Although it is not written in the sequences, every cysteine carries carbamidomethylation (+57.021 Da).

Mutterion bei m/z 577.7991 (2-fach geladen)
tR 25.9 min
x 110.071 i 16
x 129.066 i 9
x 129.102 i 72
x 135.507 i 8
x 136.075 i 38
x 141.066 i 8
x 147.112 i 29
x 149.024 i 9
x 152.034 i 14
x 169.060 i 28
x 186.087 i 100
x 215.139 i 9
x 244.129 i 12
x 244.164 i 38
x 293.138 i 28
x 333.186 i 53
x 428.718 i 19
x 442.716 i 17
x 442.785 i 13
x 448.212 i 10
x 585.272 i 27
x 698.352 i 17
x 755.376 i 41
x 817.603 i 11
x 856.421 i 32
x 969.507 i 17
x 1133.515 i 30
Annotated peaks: 333.186 y3, 448.212 y4, 585.272 y5, 293.138 y5++, 698.352 y6, 755.376 y7, 856.421 y8, 428.718 y8++, 969.507 y9, 186.087 b2, 169.060 b2-NH3, 215.139 int LT, 110.071 immonium H
Candidate: GQLTGLHDTGR, 99%
Mods: none
Bond coverage: 7 of 10
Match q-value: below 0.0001
Observed mass: 1153.584 Da
Order taken from the database: G1-Q2, T9-R11

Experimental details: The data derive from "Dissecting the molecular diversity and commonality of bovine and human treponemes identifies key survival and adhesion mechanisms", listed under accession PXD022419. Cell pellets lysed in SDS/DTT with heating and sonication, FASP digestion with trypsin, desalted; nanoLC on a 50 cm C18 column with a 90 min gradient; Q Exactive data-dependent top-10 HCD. Sample details: material: cell pellet. Peptides were produced with trypsin as the protease. Instrument | Q Exactive.